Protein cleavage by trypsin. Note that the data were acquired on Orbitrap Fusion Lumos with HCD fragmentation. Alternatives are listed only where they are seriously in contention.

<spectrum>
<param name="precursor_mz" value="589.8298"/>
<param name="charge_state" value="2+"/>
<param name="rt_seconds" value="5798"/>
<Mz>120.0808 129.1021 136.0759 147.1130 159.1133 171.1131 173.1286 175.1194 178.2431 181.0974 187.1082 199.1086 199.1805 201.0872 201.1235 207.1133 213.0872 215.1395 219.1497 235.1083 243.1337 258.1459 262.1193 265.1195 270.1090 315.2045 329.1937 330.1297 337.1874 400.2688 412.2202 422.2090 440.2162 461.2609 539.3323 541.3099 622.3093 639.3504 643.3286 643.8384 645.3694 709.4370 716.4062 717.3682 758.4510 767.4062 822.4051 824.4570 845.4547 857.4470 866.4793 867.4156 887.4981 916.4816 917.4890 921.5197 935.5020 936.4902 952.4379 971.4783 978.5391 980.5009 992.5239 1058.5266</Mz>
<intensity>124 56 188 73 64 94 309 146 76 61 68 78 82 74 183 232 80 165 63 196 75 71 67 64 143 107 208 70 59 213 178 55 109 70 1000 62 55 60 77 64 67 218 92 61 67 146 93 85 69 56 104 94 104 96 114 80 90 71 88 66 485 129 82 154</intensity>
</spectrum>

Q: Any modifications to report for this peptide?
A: No modification to report.

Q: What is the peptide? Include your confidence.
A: TVGPDGLPIPGR
How sure: very high, 99%

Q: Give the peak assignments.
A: 173.1286 -> a2; 175.1194 -> y1; 201.1235 -> b2; 258.1459 -> b3; 270.1090 -> internal GPD; 329.1937 -> y3; 337.1874 -> b4-18; 461.2609 -> y9^2; 539.3323 -> y5; 709.4370 -> y7; 824.4570 -> y8; 921.5197 -> y9; 978.5391 -> y10